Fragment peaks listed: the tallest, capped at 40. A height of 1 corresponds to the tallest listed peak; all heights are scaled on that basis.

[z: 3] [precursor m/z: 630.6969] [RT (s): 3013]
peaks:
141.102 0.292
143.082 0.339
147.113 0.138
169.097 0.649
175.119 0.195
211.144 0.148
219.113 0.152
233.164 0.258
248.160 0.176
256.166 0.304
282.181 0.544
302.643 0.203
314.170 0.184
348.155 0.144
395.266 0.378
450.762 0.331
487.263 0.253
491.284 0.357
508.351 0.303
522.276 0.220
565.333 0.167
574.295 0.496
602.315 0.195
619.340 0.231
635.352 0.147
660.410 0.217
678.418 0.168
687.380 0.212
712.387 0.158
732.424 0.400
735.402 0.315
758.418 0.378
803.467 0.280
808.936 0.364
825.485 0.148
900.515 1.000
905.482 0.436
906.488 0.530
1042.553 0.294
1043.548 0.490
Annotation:
  147.11 y1
  248.16 y2
  491.28 y5
  619.34 y6
  732.42 y7
  803.47 y8
  900.52 y9
  450.76 y9^2+
  169.10 b2
  282.18 b3
  395.27 b4
  508.35 b5
  602.32 y6-NH3
  678.42 b7-H2O
  825.49 b8-H2O
  141.10 a2
Peptide: PALLLSTFFPALQGSVTK
Certainty: 99%
Alternatives: n/a
Mods: none
Formula: C90H144N20O24
Calculated monoisotopic mass: 1889.0662 Da
Precursor error: +1.4 ppm
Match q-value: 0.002
Neutral mass: 1889.069 Da
Order taken from the database: P1-A2, S6-F9, G14-V16

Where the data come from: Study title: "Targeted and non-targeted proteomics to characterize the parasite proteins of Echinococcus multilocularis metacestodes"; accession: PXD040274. The sample was prepared from Echinococcus multilocularis. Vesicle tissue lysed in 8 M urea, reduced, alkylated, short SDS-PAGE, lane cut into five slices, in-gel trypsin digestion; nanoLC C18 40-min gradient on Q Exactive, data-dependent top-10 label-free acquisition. Cleavage enzyme: trypsin. The experiment used HCD for fragmentation.